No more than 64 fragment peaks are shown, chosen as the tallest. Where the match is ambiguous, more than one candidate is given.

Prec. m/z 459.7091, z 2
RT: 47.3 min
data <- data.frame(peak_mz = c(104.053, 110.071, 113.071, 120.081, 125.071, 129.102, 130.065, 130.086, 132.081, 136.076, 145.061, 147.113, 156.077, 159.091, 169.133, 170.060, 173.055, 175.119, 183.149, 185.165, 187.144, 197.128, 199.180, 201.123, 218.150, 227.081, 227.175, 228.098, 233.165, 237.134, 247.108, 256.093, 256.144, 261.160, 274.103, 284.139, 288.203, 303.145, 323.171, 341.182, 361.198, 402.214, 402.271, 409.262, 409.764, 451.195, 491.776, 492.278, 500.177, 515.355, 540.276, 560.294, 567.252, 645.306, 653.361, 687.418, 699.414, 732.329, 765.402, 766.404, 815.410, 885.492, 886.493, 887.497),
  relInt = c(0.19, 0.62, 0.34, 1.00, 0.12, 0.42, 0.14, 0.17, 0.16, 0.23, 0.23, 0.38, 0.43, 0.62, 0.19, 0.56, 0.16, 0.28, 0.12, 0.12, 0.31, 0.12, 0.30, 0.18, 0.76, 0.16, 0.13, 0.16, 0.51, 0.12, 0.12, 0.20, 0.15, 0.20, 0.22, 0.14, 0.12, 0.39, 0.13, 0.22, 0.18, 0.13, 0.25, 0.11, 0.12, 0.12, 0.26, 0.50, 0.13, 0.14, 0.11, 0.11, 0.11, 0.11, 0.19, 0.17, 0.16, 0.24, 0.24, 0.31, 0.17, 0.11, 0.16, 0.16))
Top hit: WGASDVHF 0.60
Annotated peaks: 110.071 immonium H | 120.081 immonium F | 159.091 immonium W | 256.093 int. ASD-H2O | 274.103 int. ASD | 303.145 y2 | 402.214 y3 | 451.195 parent-NH3²⁺ | 732.329 y7

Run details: Sample source (organism): Escherichia coli. Recorded for this sample: material: cells; medium: M9 minimal medium with glucose; extract: TCA-acetone protein extract, FASP tryptic digest; treatment: 13C-glucose labelling; dose: 5% 13C atom abundance. The peptides result from digestion with trypsin. These are HCD spectra acquired on Orbitrap Fusion.